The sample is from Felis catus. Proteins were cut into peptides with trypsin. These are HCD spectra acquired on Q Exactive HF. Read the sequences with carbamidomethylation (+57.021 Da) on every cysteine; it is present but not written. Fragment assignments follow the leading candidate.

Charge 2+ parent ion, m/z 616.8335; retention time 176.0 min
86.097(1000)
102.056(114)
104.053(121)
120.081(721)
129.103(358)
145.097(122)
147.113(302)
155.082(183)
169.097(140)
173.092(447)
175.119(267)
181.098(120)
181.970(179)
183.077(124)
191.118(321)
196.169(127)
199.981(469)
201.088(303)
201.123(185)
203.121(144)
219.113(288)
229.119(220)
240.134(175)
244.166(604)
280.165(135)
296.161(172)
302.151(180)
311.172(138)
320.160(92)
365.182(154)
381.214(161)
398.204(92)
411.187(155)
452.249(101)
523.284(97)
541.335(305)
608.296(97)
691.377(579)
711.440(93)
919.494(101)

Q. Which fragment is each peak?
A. 86.097 -> immonium L/I, 102.056 -> a1, 120.081 -> immonium F, 129.103 -> y1-H2O, 147.113 -> y1, 169.097 -> int. PA, 173.092 -> a2, 183.077 -> b2-H2O, 201.088 -> b2, 201.123 -> int. LD-CO, 229.119 -> int. LD, 240.134 -> int. PAA, 296.161 -> b3-H2O, 311.172 -> int. PAAA, 381.214 -> y3, 398.204 -> int. PAAAS, 411.187 -> b4-H2O, 452.249 -> y4, 523.284 -> y5, 691.377 -> y7, 919.494 -> y9

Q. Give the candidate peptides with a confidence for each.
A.
  EALDLPAAASFK, probability 0.99

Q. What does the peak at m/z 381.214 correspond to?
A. The ion y3 gives the peak at m/z 381.214; it corresponds to the last 3 residues (SFK), charge 1+.

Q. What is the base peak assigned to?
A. The ion immonium L/I accounts for m/z 86.097: the immonium ion of leucine or isoleucine.

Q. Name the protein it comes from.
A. Bifunctional purine biosynthesis protein ATIC (ATIC, A0ABI7ZRX7), residues 255 to 266.